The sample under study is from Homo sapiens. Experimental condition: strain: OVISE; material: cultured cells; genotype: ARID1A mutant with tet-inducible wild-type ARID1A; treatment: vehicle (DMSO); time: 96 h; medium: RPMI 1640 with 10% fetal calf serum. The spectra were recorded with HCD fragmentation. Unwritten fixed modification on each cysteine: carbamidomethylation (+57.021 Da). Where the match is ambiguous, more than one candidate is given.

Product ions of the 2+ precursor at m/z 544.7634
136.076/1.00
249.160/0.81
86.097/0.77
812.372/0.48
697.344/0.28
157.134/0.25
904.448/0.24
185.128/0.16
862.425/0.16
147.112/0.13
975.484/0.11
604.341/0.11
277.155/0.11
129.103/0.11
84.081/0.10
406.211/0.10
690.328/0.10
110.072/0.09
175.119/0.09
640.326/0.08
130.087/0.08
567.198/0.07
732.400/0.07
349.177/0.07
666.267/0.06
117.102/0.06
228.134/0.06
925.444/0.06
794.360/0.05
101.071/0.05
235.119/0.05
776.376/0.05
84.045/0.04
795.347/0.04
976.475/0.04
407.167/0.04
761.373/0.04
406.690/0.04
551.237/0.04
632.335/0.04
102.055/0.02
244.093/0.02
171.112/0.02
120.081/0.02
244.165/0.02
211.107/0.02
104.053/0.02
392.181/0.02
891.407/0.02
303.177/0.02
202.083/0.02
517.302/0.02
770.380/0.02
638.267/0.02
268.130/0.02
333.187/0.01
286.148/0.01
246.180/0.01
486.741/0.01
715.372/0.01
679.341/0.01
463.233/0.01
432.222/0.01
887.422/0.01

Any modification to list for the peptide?
Nope.

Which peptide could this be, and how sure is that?
YIDGPHCVK, probability 99%

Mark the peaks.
[(84.081, "Imm-K-NH3"), (86.097, "Imm-L/I"), (110.072, "Imm-H"), (129.103, "y1-H2O"), (130.087, "y1-NH3"), (136.076, "Imm-Y"), (147.112, "y1"), (235.119, "int(PH)"), (246.180, "y2"), (249.160, "a2"), (277.155, "b2"), (349.177, "y6^2"), (392.181, "b3"), (406.211, "y3"), (406.690, "y7^2"), (407.167, "int(DGPH)"), (463.233, "y8^2"), (640.326, "y5"), (697.344, "y6"), (794.360, "y7-H2O"), (795.347, "y7-NH3"), (812.372, "y7"), (925.444, "y8")]

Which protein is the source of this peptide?
Epidermal growth factor receptor (EGFR, P00533), residues 585 to 593.

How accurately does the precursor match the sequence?
m/z (calc) = 544.7633; error = +0.2 ppm.

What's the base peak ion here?
m/z 136.076 is Imm-Y: the immonium ion of tyrosine.

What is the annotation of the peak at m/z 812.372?
m/z 812.372 is y7: the last 7 residues (DGPHCVK), charge 1+.